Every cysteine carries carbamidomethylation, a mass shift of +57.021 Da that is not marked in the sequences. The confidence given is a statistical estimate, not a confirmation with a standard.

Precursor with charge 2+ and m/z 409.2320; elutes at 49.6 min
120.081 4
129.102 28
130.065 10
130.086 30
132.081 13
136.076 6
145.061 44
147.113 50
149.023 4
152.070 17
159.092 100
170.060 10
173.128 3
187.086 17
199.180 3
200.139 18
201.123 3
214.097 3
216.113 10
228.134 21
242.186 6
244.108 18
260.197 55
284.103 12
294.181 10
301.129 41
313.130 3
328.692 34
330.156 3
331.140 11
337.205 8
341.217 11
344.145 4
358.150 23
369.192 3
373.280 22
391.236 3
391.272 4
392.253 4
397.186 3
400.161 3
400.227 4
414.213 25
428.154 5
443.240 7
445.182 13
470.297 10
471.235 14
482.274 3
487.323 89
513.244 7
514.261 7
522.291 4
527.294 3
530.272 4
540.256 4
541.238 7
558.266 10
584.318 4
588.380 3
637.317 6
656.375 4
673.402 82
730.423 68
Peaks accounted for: 147.113 y1; 260.197 y2; 373.280 y3; 487.323 y4; 673.402 y5; 337.205 y5^2+; 730.423 y6; 145.061 b2; 331.140 b3; 445.182 b4; 558.266 b5; 129.102 y1-18; 130.086 y1-17; 242.186 y2-18; 470.297 y4-17; 656.375 y5-17; 328.692 y5-17^2+; 313.130 b3-18; 428.154 b4-17; 540.256 b5-18; 541.238 b5-17; 530.272 a5; 400.227 precursor-18^2+; 200.139 int. NI-28; 216.113 int. GW-28; 228.134 int. NI; 244.108 int. GW; 301.129 int. WN; 341.217 int. NIL; 358.150 int. GWN; 414.213 int. WNI; 471.235 int. GWNI; 527.294 int. WNIL; 159.092 W immonium
Ranking:
#1 SGWNILK (confidence 99%)
Modified residues: none | Calculated mass: 816.4494 Da | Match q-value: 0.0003 | Protein: Lipase 4 (LIP4, Q9P8W1) | Position in protein: 304-310 | Protein's organism: Candida albicans | Precursor neutral mass: 816.449 Da | Residues the ladder does not order: none

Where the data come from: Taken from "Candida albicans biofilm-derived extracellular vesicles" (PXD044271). The analysed material came from Candida albicans. Proteomic identification of proteins carried by extracellular vesicles isolated from 48-h biofilms of Candida albicans, used to study the vesicles' roles in caspofungin tolerance, biofilm detachment and proteolytic activity. The deposited run covers vesicles from strain SC5314. The sample: strain: SC5314; material: biofilm-derived extracellular vesicles; medium: RPMI 1640 with HEPES; time: 48 h biofilm growth. Proteins were proteolysed with trypsin. Spectra were acquired on Q Exactive HF.